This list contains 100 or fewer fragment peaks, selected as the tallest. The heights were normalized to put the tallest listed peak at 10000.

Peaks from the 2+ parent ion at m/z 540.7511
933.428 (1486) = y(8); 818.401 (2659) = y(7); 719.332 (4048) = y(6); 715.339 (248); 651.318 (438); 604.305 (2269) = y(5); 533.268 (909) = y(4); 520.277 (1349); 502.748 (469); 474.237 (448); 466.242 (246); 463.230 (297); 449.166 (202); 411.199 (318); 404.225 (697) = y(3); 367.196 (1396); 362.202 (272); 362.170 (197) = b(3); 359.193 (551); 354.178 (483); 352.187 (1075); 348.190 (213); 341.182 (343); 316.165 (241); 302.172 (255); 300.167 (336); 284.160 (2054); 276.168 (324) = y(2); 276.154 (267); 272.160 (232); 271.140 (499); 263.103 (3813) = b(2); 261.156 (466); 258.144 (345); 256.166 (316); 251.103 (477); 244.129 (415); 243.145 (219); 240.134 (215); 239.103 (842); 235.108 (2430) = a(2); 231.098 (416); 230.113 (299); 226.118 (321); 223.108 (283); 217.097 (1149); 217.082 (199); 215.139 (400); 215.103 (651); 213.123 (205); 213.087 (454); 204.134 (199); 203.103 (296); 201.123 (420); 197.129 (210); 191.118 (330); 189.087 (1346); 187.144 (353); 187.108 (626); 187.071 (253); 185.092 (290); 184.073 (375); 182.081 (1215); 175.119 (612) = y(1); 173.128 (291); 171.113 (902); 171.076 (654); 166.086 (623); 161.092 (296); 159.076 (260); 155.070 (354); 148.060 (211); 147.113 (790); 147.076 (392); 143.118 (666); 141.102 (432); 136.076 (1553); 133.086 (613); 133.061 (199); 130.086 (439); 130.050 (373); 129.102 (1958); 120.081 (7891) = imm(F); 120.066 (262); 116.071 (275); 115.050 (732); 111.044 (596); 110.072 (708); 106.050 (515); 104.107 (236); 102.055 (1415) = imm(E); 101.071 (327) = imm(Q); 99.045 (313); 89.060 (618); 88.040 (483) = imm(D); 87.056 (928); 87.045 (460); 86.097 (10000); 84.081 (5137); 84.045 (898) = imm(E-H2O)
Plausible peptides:
1) FDVDAEQTR [99%]
Formula: C45H69N13O18
Precursor error: -0.7 ppm
Protein's organism: Caenorhabditis elegans
Precursor neutral mass: 1079.488 Da
Specificity: one end was not made by the enzyme

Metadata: Biological source: Caenorhabditis elegans. Study of how proteasome loss changes ubiquitinated peptides in young adult Caenorhabditis elegans. Day-5 adult worms were fed control vector RNAi or rpn-6 RNAi, and diGly-modified peptides were enriched and quantified label-free. Sample conditions: material: whole worms; genotype: wild type; time: day 5 of adulthood; extract: diGly (K-ε-GG) peptide enrichment; treatment: rpn-6 RNAi. Protease: trypsin. Acquired on Q Exactive HF with HCD.